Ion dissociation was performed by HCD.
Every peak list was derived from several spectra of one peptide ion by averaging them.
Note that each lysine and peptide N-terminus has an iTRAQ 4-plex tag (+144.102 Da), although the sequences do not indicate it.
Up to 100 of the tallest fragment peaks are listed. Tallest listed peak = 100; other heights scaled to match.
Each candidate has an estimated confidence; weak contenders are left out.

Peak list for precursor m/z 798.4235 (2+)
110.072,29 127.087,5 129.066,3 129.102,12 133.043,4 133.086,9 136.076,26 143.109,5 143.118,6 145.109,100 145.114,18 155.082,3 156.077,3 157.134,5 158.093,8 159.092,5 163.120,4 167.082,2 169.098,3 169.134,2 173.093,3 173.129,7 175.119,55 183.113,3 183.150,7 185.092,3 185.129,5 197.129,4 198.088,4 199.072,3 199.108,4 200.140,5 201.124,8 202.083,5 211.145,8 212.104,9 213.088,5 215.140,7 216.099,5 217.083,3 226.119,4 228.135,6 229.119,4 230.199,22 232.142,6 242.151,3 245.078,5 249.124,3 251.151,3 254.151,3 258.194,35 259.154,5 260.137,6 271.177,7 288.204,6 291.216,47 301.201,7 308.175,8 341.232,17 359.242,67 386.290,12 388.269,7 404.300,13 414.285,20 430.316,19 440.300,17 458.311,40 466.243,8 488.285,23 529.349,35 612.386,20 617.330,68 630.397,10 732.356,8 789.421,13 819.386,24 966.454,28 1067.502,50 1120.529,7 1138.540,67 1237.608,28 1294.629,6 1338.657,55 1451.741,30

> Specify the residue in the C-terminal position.
R = arginine.

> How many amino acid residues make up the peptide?
A total of 13 residues.

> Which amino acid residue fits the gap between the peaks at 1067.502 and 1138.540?
A difference of 71.038 is observed; it matches alanine (A), residue mass 71.037.

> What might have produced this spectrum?
ITVATFSDEEAIR
Probability: 99%

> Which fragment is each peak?
145.109 = whole tag, 617.330 = y5, 1138.540 = y10, 359.242 = b2, 175.119 = y1, 1338.657 = y12, 1067.502 = y9, 458.311 = b3, 529.349 = b4, 258.194 = b1, 966.454 = y8, 1237.608 = b10, 819.386 = y7, 488.285 = y4, 230.199 = a1, 612.386 = b5-H2O, 430.316 = a3, 341.232 = b2-H2O, 440.300 = b3-H2O, 789.421 = precursor-H2O++, 630.397 = b5, 732.356 = y6, 201.124 = TV internal, 158.093 = y1-NH3, 173.129 = TV-CO internal, 271.177 = y2-NH3, 1120.529 = y10-H2O, 288.204 = y2, 157.134 = AI-CO internal, 245.078 = DE internal, 185.129 = AI internal, 183.113 = TV-H2O internal, 249.124 = TF internal, 155.082 = AT-H2O internal, 173.093 = AT internal, 217.083 = DE-CO internal

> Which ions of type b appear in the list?
b1, b2, b3, b4, b5 and b10.

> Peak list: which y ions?
y1, y2, y4, y5, y6, y7, y8, y9, y10 and y12.

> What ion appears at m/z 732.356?
You are looking at y6 at m/z 732.356, which corresponds to the last 6 residues (DEEAIR), charge 1+.